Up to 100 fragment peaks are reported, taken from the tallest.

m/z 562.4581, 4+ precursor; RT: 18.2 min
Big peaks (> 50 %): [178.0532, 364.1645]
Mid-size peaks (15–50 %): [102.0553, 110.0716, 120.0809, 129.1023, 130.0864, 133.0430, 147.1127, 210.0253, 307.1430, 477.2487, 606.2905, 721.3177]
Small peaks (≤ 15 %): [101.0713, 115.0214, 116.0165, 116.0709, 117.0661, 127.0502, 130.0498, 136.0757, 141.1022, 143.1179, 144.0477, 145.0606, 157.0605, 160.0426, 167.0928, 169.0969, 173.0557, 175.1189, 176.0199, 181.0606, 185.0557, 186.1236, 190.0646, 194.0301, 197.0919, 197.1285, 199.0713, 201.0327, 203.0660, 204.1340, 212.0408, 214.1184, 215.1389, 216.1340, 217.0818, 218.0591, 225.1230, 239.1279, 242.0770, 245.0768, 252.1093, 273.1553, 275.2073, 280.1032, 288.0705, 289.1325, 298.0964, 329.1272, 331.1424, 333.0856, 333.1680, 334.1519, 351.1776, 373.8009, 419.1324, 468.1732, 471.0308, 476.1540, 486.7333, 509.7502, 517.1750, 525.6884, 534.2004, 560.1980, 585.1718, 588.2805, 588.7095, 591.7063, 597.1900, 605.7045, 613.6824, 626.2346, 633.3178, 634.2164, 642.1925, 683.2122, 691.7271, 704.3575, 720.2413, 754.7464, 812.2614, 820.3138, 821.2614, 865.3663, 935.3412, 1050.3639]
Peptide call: VNHC(+57.02)DGHDDC(+57.02)GDGSDEIGC(+57.02)K 99%
Error: -1.2 ppm
Matched intensity: 63%
Bonds covered: 16 of 19
Peak annotations:
m/z 102.0553: immonium E
m/z 110.0716: immonium H
m/z 117.0661: internal GS-28
m/z 127.0502: internal GS-18
m/z 129.1023: y(1)-18
m/z 130.0864: y(1)-17
m/z 133.0430: immonium C(cam)
m/z 145.0606: internal GS
m/z 147.1127: y(1)
m/z 173.0557: internal DG
m/z 185.0557: internal SD-18
m/z 186.1236: a(2)
m/z 190.0646: internal C(+57.02)G-28
m/z 197.0919: b(2)-17
m/z 203.0660: internal SD
m/z 214.1184: b(2)
m/z 217.0818: internal DE-28
m/z 218.0591: internal C(+57.02)G
m/z 239.1279: y(4)(2+)
m/z 245.0768: internal DE
m/z 252.1093: internal NH
m/z 289.1325: y(2)-18
m/z 298.0964: internal HC(+57.02)
m/z 307.1430: y(2)
m/z 331.1424: internal IGC(+57.02)
m/z 333.0856: internal C(+57.02)DG
m/z 333.1680: b(3)-18
m/z 334.1519: b(3)-17
m/z 351.1776: b(3)
m/z 364.1645: y(3)
m/z 468.1732: b(8)(2+)
m/z 477.2487: y(4)
m/z 517.1750: b(9)-17(2+)
m/z 525.6884: b(9)(2+)
m/z 588.2805: y(5)-18
m/z 597.1900: b(10)-17(2+)
m/z 605.7045: b(10)(2+)
m/z 606.2905: y(5)
m/z 626.2346: b(5)
m/z 634.2164: b(11)(2+)
m/z 683.2122: b(12)-17(2+)
m/z 691.7271: b(12)(2+)
m/z 720.2413: b(13)(2+)
m/z 721.3177: y(6)
m/z 754.7464: b(14)-18(2+)
m/z 812.2614: b(15)-18(2+)
m/z 820.3138: b(7)
m/z 821.2614: b(15)(2+)
m/z 865.3663: y(8)
m/z 935.3412: b(8)
m/z 1050.3639: b(9)

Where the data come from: The sample material stems from Macrostomum lignano. Recorded for this sample: strain: DV1; material: adhesive footprints. Proteins were proteolysed with trypsin. Peptides were fragmented with HCD and the spectra were recorded on Q Exactive.